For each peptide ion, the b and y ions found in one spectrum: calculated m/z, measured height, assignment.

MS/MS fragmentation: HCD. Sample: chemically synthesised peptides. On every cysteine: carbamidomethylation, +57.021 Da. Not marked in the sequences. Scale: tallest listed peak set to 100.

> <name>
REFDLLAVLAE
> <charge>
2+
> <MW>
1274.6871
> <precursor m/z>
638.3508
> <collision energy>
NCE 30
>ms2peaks
148.060 [22] = y1
219.098 [38] = y2
332.182 [10] = y3
387.711 [15] = b6++
423.229 [42] = b7++
431.250 [2] = y4
472.764 [20] = b8++
529.306 [3] = b9++
548.246 [5] = b4
661.330 [11] = b5
774.414 [20] = b6
845.452 [86] = b7
944.520 [100] = b8
1057.604 [29] = b9
1128.641 [4] = b10

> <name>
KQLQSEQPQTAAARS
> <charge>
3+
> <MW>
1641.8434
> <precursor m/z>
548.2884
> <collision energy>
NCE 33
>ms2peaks
238.135 [1] = y5++
249.655 [1] = b4++
257.161 [5] = b2
262.151 [3] = y2
288.659 [2] = y6++
293.171 [1] = b5++
333.188 [11] = y3
352.688 [2] = y7++
357.693 [9] = b6++
370.245 [12] = b3
401.214 [85] = y8++
404.225 [39] = y4
421.722 [4] = b7++
470.248 [3] = b8++
475.262 [51] = y5
498.303 [15] = b4
576.310 [100] = y6
584.801 [2] = b10++
585.336 [10] = b5
704.369 [19] = y7
714.378 [27] = b6
801.421 [54] = y8
842.437 [39] = b7
1067.548 [1] = b9

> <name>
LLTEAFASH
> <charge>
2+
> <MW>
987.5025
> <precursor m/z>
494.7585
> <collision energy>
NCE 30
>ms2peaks
156.077 [45] = y1
227.175 [58] = b2
243.109 [47] = y2
314.146 [26] = y3
328.223 [9] = b3
331.151 [2] = y6++
381.674 [7] = y7++
461.214 [30] = y4
532.251 [57] = y5
661.294 [29] = y6
762.342 [100] = y7
875.426 [11] = y8

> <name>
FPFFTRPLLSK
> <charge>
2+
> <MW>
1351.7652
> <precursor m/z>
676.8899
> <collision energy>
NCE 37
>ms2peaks
147.113 [26] = y1
234.145 [45] = y2
245.128 [71] = b2
347.229 [11] = y3
392.197 [17] = b3
460.313 [2] = y4
481.295 [3] = y8++
503.779 [1] = b8++
539.265 [2] = b4
554.829 [12] = y9++
557.366 [20] = y5
560.321 [2] = b9++
603.356 [46] = y10++
713.467 [10] = y6
796.414 [4] = b6
814.515 [39] = y7
961.583 [86] = y8
1006.551 [5] = b8
1108.651 [100] = y9
1119.635 [6] = b9
1205.704 [18] = y10

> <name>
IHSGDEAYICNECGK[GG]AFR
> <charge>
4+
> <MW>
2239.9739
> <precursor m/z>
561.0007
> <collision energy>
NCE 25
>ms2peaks
175.119 [8] = y1
251.150 [8] = b2
320.140 [6] = b6++
322.187 [10] = y2
338.182 [2] = b3
346.696 [3] = y5++
355.659 [5] = b7++
393.224 [17] = y3
419.182 [3] = y9+++
426.711 [3] = y6++
437.190 [9] = b8++
456.876 [14] = y10+++
510.231 [9] = b5
511.231 [17] = y11+++
548.254 [14] = y8++
628.269 [100] = y9++
635.362 [3] = y4
639.273 [43] = b6
684.811 [72] = y10++
710.310 [99] = b7
766.343 [41] = y11++
801.861 [4] = y12++
852.414 [19] = y6
873.374 [62] = b8
981.457 [11] = y7
986.458 [4] = b9
1095.500 [15] = y8
1255.531 [4] = y9

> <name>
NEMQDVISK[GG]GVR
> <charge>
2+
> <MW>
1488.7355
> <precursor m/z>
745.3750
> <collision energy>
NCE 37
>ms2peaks
175.119 [26] = y1
244.093 [78] = b2
331.209 [27] = y3
375.133 [43] = b3
660.379 [69] = y5
773.463 [71] = y6
872.531 [53] = y7
987.558 [100] = y8
1115.617 [71] = y9
1246.657 [52] = y10

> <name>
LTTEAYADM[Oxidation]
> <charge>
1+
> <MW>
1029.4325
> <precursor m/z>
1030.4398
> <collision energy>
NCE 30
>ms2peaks
166.053 [37] = y1
215.139 [14] = b2
281.080 [100] = y2
352.117 [50] = y3
445.229 [17] = b4
515.181 [69] = y4
516.266 [35] = b5
586.218 [16] = y5
679.330 [15] = b6
750.367 [5] = b7
865.394 [5] = b8

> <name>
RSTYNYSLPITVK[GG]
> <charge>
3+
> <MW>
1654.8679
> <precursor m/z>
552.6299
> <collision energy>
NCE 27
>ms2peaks
261.156 [43] = y1
311.651 [3] = b5++
336.208 [30] = y5++
345.188 [5] = b3
360.224 [23] = y2
392.750 [2] = y6++
393.182 [10] = b6++
436.698 [10] = b7++
461.272 [25] = y3
493.241 [1] = b8++
508.251 [13] = b4
574.356 [5] = y4
622.294 [53] = b5
671.409 [100] = y5
784.493 [11] = y6
785.358 [19] = b6
871.525 [7] = y7
872.390 [40] = b7
985.474 [53] = b8

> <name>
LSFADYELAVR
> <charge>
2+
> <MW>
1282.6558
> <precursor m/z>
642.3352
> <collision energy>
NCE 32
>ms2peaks
175.119 [17] = y1
201.123 [25] = b2
274.187 [7] = y2
345.224 [18] = y3
348.192 [7] = b3
419.229 [3] = b4
458.309 [29] = y4
534.256 [2] = b5
542.277 [1] = y9++
587.351 [32] = y5
750.414 [65] = y6
865.441 [100] = y7
936.479 [97] = y8
1083.547 [50] = y9
1170.579 [37] = y10

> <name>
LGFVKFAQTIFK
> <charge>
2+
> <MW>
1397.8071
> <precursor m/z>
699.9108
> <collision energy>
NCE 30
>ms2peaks
147.113 [29] = y1
171.113 [6] = b2
294.181 [72] = y2
318.181 [79] = b3
407.265 [11] = y3
417.250 [19] = b4
491.790 [20] = y8++
496.782 [6] = b9++
508.313 [14] = y4
541.324 [25] = y9++
545.345 [5] = b5
614.858 [28] = y10++
636.372 [11] = y5
643.369 [43] = y11++
692.413 [17] = b6
707.409 [39] = y6
763.450 [9] = b7
854.477 [100] = y7
891.509 [11] = b8
982.572 [83] = y8
992.556 [24] = b9
1081.641 [23] = y9
1105.641 [23] = b10
1228.709 [2] = y10
1252.709 [8] = b11
1285.730 [2] = y11